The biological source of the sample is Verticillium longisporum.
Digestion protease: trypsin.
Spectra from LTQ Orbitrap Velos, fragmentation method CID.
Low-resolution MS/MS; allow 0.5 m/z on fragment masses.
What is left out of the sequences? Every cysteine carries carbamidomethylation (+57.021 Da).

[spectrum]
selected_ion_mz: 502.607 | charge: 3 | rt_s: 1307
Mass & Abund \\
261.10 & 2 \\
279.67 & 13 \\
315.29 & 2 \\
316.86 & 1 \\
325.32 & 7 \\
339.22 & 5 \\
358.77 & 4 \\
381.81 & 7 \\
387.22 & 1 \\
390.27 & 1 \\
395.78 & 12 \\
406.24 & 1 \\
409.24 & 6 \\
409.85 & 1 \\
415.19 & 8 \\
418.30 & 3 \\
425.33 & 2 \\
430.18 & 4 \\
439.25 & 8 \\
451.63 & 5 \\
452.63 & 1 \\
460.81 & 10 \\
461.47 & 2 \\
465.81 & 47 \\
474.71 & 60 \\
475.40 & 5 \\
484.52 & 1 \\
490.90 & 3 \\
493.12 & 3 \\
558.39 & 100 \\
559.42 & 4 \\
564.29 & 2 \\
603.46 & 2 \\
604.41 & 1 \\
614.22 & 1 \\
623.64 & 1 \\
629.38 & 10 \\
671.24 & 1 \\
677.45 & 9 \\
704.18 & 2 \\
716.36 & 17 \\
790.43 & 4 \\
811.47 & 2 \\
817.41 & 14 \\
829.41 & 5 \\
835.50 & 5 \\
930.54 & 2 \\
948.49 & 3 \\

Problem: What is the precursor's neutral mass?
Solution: By the relation M = (m/z − 1.00728) × 3, M is 1504.799 Da.

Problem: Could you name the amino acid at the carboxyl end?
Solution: It is lysine (K).

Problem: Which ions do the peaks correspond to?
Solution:
- 558.39: y5
- 279.67: y5^2+
- 629.38: y6
- 716.36: y7
- 358.77: y7^2+
- 829.41: y8
- 415.19: y8^2+
- 564.29: b6
- 677.45: b7
- 339.22: b7^2+
- 790.43: b8
- 395.78: b8^2+
- 439.25: b9^2+
- 948.49: b10
- 474.71: b10^2+
- 811.47: y8-H2O
- 465.81: b10-H2O^2+
- 559.42: y5 iso1

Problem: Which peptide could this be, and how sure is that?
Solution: AAGHQVILSAPAENK - 0.99